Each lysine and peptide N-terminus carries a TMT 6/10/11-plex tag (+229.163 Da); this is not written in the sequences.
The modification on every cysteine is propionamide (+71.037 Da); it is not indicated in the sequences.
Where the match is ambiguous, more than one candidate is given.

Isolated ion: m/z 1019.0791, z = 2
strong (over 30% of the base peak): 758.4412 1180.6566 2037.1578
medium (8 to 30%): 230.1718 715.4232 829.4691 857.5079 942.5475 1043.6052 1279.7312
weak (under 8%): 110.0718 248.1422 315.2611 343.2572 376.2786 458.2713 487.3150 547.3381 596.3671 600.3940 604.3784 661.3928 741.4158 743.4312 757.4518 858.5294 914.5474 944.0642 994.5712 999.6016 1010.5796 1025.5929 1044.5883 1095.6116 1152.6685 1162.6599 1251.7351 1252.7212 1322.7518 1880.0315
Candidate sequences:
- IGSLDNITHVPGGGNK (99%)
Modified residues: only the fixed ones
Elemental formula: C83[13C]8H151N23[15N]2O27
Calculated monoisotopic mass: 2036.1420 Da
Precursor mass error: +0.8 ppm
Bond coverage: 12 of 15
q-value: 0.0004
Precursor neutral mass: 2036.144 Da
Peak identities: 376.28 is y1 | 547.34 is y3 | 661.39 is y5 | 758.44 is y6 | 857.51 is y7 | 994.57 is y8 | 1095.61 is y9 | 1322.75 is y11 | 343.26 is b1 | 487.32 is b3 | 600.39 is b4 | 715.42 is b5 | 829.47 is b6 | 942.55 is b7 | 1043.61 is b8 | 1180.66 is b9 | 1279.73 is b10 | 741.42 is y6-NH3 | 1025.59 is b8-H2O | 1162.66 is b9-H2O | 315.26 is a1 | 1152.67 is a9 | 1251.74 is a10 | 1010.58 is p-NH3++ | 2037.16 is p | 110.07 is imm(H) | 230.17 is whole tag

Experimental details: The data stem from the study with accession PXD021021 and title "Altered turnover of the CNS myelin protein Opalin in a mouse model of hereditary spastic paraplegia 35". Taxon: Mus musculus. Myelin purified from brain by sucrose gradient; acetone precipitation, DTT reduction, acrylamide alkylation, trypsin digestion, TMTsixplex labelling, OFFGEL fractionation (12 fractions), StageTip desalting; Easy-nLC C18 60 min gradient, Orbitrap Velos HCD top10. Recorded for this sample: material: brain myelin; mixed conditions: wild type and FA2H knockout at 6, 13 and 17 months. Proteolysis: trypsin. The peptides were measured on LTQ Orbitrap Velos. Fragments with a clear isotope pattern were recalculated as singly charged ions.